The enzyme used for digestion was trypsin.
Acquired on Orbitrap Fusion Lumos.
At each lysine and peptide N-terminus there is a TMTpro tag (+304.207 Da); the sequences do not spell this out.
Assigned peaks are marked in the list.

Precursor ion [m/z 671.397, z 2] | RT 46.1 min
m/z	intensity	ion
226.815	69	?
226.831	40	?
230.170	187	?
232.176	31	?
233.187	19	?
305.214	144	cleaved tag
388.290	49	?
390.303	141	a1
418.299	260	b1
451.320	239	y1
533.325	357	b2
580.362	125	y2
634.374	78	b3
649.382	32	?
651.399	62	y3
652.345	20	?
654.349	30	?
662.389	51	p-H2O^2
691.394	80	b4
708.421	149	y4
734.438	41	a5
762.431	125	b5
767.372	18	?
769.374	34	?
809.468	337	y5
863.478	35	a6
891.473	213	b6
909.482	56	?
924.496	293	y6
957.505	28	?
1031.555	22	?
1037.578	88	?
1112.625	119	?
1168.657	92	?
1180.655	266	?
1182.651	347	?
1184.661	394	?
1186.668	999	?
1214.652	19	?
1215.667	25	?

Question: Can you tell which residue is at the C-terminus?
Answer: K, that is, lysine.

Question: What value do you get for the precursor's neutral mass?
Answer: Evaluating 2 × (m/z − 1.00728) gives 1340.779 Da.

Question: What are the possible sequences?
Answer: IDTGAEK [99%]